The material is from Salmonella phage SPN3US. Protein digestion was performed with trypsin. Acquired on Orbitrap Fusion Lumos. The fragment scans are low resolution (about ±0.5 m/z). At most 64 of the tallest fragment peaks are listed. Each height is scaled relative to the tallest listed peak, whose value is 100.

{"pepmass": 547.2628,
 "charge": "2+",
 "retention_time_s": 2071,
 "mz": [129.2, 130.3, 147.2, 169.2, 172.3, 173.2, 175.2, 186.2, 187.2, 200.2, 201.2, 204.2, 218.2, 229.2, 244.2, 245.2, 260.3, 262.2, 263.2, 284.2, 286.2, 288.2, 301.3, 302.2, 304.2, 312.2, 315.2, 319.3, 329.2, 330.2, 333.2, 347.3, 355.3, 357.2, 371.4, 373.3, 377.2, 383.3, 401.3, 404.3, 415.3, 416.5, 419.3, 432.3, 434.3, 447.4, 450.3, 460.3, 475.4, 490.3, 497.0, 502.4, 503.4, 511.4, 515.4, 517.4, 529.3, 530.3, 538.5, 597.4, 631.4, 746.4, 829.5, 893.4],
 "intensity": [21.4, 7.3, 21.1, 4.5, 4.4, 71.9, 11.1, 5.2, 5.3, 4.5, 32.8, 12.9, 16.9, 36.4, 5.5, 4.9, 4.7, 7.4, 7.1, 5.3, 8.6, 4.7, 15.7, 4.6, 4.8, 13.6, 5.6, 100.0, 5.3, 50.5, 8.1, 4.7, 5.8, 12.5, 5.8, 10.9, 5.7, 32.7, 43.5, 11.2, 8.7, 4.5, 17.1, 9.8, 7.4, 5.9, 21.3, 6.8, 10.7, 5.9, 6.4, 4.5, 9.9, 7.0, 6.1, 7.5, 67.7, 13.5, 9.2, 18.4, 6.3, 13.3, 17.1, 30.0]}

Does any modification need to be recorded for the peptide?
Yep: oxidation on M3.

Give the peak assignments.
129.2 [y1-H2O], 147.2 [y1], 173.2 [a2], 186.2 [y2-H2O], 187.2 [y2-NH3], 201.2 [b2], 204.2 [y2], 315.2 [y3-H2O], 330.2 [b3-H2O], 333.2 [y3], 404.3 [y4], 447.4 [y8++], 517.4 [y5], 538.5 [prec-H2O++], 631.4 [y6], 746.4 [y7], 893.4 [y8]

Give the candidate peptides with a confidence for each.
TVM(ox)DNLAEGK
Certainty: almost certain

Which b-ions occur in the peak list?
b2.

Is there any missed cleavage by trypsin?
No.

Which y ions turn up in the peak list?
y1, y2, y3, y4, y5, y6, y7 and y8.